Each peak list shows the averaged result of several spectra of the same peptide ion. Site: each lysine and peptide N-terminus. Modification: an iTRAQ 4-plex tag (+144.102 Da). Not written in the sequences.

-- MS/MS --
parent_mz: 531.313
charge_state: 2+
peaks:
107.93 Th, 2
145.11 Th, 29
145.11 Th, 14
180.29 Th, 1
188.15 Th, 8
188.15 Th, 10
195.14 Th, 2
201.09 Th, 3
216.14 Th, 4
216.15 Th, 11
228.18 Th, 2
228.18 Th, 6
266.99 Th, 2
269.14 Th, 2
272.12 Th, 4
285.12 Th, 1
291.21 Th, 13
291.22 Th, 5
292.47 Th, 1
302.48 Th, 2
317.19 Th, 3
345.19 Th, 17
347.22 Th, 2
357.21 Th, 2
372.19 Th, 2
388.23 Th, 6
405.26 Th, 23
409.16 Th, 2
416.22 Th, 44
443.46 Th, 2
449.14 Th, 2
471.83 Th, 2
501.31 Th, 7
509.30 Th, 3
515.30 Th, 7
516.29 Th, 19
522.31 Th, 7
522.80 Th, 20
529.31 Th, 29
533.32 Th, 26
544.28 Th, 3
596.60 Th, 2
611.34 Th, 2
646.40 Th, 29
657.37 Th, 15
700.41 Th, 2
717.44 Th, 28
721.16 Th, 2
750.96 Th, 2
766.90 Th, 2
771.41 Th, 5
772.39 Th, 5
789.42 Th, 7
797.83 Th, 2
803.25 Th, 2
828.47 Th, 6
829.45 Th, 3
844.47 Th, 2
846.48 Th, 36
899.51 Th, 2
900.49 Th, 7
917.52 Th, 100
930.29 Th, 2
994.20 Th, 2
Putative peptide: AEAIQNK (prob. 99%)
Mods: only the fixed ones
Theoretical neutral mass: 1060.6120 Da
Bonds covered: 6 of 6
Residues the ladder does not order: none
Fragment annotation:
- y(1), 291.21
- y(2), 405.26
- y(3), 533.32
- y(4), 646.40
- y(5), 717.44
- y(6), 846.48
- b(1), 216.15
- b(2), 345.19
- b(3), 416.22
- b(4), 529.31
- b(5), 657.37
- b(6), 771.41
- y(3)-H2O, 515.30
- y(3)-NH3, 516.29
- y(5)-NH3, 700.41
- y(6)-H2O, 828.47
- y(6)-NH3, 829.45
- a(1), 188.15
- a(2), 317.19
- a(3), 388.23
- a(4), 501.31
- prec-H2O²⁺, 522.31
- prec-NH3²⁺, 522.80
- internal EA, 201.09
- cleaved tag, 145.11

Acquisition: The sample derives from Plasmodium falciparum. Precursors were fragmented using HCD.